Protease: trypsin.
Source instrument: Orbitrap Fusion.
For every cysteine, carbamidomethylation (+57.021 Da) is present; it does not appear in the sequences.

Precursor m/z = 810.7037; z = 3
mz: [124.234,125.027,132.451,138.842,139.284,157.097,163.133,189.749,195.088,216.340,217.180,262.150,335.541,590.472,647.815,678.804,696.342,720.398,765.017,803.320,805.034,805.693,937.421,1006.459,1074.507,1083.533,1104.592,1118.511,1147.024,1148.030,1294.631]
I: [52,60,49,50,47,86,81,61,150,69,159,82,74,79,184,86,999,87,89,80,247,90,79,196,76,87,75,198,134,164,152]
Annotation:
195.088 → b2
262.150 → y2
678.804 → b12^2
765.017 → y21^3
805.034 → parent-NH3^3
937.421 → y17^2
1074.507 → y10
1118.511 → y20^2
1147.024 → y21^2
Likeliest peptide: HGPQHSTRPENDTVSLN[-17.0265]GEESR, probability 0.35